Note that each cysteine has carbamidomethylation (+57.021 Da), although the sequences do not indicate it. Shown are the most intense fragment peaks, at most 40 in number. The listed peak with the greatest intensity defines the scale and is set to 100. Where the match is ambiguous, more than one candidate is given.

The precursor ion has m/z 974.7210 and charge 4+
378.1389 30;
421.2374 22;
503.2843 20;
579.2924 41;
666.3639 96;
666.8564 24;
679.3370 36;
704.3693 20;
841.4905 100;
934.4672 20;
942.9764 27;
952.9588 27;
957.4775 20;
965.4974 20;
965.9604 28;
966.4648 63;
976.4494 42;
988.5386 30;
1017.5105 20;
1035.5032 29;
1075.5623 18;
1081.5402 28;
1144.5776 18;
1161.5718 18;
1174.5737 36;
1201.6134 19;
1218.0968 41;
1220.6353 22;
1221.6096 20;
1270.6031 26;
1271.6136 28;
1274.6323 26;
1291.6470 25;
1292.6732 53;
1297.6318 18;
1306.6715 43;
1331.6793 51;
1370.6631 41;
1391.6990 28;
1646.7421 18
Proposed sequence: GTISVGVDATDLFDRYDEEYEDVSGSSFPQIEINK
Confidence in the match: 60%
Alternatives: none
Observed mass: 3894.855 Da
Ion assignments: [(421.2374, "y7^2+"), (503.2843, "y4"), (841.4905, "y7"), (988.5386, "y8"), (1075.5623, "y9"), (1144.5776, "y10-H2O"), (1201.6134, "y11-H2O"), (1306.6715, "y12")]

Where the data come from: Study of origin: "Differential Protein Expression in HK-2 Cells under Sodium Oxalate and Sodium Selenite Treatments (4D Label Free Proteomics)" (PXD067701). The sample is from Homo sapiens. Sample details: strain: HK-2; material: cells. The proteins had been digested by trypsin. Spectra were recorded on Q Exactive using HCD fragmentation.